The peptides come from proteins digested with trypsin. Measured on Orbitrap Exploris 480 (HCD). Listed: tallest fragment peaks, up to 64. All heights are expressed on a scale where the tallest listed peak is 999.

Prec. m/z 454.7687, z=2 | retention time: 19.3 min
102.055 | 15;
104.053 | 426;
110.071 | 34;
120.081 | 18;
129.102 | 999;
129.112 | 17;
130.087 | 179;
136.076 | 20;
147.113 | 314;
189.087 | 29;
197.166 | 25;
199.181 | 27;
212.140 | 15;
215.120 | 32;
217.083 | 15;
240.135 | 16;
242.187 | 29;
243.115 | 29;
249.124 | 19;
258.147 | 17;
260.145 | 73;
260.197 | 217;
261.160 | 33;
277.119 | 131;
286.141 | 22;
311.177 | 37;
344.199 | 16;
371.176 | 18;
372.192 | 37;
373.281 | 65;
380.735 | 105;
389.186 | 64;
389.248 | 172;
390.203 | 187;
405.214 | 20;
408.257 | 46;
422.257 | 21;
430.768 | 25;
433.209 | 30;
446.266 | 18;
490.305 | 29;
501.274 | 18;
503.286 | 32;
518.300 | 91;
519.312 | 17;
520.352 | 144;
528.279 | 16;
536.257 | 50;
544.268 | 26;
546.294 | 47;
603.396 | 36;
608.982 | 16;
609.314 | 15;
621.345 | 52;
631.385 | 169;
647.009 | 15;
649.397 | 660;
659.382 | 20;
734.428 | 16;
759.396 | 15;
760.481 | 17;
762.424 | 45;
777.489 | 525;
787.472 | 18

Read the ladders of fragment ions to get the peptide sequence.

Precursor: m/z 454.7687; charge: 2+; neutral mass: 907.523 Da.

y ions, from the C-terminus, starting at water plus a proton (19.018):
y1 147.113: +128.095 = K
y2 260.197: +113.084 = L/I
y3 373.281: +113.084 = L/I
y4 520.352: +147.071 = F
y5 649.397: +129.045 = E
y6 777.489: +128.092 = K
From the final y ion to the whole peptide (MH+): 131.04 = M

b ions in order from the N-terminus, measured from a proton (1.007):
b2 260.145: +259.138 = maybe K + M; order not shown
b3 389.186: +129.041 = E
b4 536.257: +147.071 = F
b6 762.424: +226.167 = perhaps L/I + L/I
Last b ion to whole peptide (MH+, less water): 128.10 = K

Peptide match MKEFIIK; calc. mass 907.520 Da. Telling L from I takes more than these masses.

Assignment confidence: 99%
Ions assigned: 102.055: imm(E); 104.053: imm(M); 120.081: imm(F); 129.102: y1-18; 130.087: y1-17; 147.113: y1; 240.135: internal-KE-18; 242.187: y2-18; 243.115: b2-17; 249.124: internal-EF-28; 258.147: internal-KE; 260.145: b2; 260.197: y2; 261.160: internal-FI; 277.119: internal-EF; 371.176: b3-18; 372.192: internal-EFI-18; 373.281: y3; 380.735: y6-17^2; 389.186: b3; 389.248: y6^2; 390.203: internal-EFI; 405.214: internal-KEF; 503.286: internal-EFII; 518.300: internal-KEFI; 520.352: y4; 536.257: b4; 631.385: y5-18; 649.397: y5; 734.428: a6; 762.424: b6; 777.489: y6